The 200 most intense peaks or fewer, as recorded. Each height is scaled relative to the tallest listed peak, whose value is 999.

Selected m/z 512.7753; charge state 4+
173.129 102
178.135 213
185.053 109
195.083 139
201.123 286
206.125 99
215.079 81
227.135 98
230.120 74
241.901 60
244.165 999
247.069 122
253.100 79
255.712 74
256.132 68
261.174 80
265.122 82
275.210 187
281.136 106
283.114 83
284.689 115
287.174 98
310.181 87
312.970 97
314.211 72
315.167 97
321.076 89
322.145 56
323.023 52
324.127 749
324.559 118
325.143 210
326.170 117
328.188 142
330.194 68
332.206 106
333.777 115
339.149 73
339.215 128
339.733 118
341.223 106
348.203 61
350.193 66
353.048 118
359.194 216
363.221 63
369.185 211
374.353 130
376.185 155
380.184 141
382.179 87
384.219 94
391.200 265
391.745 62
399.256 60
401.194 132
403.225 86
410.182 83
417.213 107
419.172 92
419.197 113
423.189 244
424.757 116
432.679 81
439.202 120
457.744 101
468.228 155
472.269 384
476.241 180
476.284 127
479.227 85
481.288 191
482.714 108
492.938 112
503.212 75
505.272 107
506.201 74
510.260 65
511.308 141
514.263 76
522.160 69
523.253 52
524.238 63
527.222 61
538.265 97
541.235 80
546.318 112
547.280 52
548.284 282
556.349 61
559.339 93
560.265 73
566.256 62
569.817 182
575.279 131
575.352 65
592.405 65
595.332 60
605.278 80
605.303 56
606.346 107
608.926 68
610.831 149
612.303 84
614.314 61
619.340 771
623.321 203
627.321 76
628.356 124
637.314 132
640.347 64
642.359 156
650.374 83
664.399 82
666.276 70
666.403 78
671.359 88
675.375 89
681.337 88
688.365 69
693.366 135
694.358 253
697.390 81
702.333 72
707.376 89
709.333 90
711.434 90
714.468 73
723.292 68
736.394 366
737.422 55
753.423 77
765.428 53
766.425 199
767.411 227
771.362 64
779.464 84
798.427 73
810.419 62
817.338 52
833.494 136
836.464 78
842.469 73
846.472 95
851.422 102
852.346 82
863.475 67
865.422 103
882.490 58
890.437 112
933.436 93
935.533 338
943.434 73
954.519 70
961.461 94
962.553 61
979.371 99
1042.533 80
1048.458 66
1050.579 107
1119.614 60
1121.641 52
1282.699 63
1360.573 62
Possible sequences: {"GHEVTVLKPSAYFFLDPK": "90%"}
Error: -2.8 ppm; Explained intensity: 26%; Backbone bonds with an ion: 12 of 17; Order not fixed by the main ion series: G1-E3, K8-S10, P17-K18
Matched peaks:
| m/z | ion |
|---|---|
| 227.135 | y2-17 |
| 244.165 | y2 |
| 310.181 | y5(2+) |
| 324.127 | b3 |
| 326.170 | internal-LDP |
| 350.193 | b10(3+) |
| 359.194 | y3 |
| 376.185 | internal-FLD |
| 423.189 | b4 |
| 472.269 | y4 |
| 523.253 | internal-FFLD |
| 524.238 | b5 |
| 566.256 | internal-PSAYF |
| 605.303 | b6-18 |
| 619.340 | y5 |
| 623.321 | b6 |
| 736.394 | b7 |
| 766.425 | y6 |
| 846.472 | b8-18 |
| 1119.614 | b11 |
| 1282.699 | b12 |

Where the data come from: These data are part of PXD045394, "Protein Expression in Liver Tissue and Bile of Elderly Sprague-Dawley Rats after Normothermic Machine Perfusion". Species of origin: Rattus norvegicus. Sample conditions: strain: Sprague-Dawley; material: liver tissue. Proteins were digested with trypsin. Mass spectrometer: impact II.